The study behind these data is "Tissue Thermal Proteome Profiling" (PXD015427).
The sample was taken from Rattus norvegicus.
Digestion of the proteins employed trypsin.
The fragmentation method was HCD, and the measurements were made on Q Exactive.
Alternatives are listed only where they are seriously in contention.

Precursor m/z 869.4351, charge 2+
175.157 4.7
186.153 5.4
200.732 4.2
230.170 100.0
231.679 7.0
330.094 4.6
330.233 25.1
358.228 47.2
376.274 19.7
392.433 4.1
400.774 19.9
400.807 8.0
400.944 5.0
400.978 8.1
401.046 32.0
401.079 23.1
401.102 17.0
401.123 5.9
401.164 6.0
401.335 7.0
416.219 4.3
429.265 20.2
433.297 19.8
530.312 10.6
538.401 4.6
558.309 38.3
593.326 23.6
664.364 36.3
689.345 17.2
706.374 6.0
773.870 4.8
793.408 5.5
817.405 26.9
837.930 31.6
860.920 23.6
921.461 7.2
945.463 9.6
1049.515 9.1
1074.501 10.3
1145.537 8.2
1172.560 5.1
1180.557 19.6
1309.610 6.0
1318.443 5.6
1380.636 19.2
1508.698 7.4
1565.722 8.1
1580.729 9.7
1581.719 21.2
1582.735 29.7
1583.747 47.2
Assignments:
230.170 whole tag
330.233 a1
358.228 b1
376.274 y1
429.265 b2
433.297 y2
530.312 a3
558.309 b3
593.326 y3
664.364 y4
689.345 b4
793.408 y5
817.405 b5
860.920 precursor-NH3(2+)
921.461 y6
945.463 b6
1049.515 y7
1074.501 b7
1145.537 b8
1180.557 y8
1309.610 y9
1380.636 y10
Leading candidate: (tmt)-QAEMQQEAC(cam)GK(tmt) [very strong]
Mods: a TMT 6/10/11-plex tag on the N-terminus, carbamidomethylation on C9 and a TMT 6/10/11-plex tag on K11
Formula: C65[13C]8H122N18[15N]2O24S2
Theoretical neutral mass: 1736.8591 Da
Intensity explained: 59%
Measured neutral mass: 1736.856 Da
Order not fixed by the main ion series: none